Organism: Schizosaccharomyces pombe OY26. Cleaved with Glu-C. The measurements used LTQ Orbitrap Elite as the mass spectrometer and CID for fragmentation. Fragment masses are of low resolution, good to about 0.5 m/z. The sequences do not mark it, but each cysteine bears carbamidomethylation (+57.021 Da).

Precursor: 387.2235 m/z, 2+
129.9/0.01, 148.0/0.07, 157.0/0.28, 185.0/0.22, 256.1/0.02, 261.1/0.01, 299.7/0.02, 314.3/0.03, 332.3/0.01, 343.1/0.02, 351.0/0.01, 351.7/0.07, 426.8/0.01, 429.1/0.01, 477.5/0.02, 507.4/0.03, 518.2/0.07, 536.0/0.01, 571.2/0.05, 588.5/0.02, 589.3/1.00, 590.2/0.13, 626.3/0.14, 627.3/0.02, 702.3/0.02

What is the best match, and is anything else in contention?
ALAKELE (confident)

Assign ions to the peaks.
148.0 (y1), 157.0 (a2), 185.0 (b2), 256.1 (b3), 261.1 (y2), 351.7 (y6++), 518.2 (y4), 571.2 (y5-H2O), 589.3 (y5), 590.2 (y5 13C), 626.3 (b6), 627.3 (b6 13C)

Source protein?
Very-long-chain 3-oxoacyl-CoA reductase (SPAC4G9.15, Q10245), residues 96 to 102 (shared; other genes: 1).

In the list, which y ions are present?
y1, y2, y4, y5 and y6.

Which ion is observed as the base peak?
m/z 589.3 = y5; the last 5 residues (AKELE), charge 1+.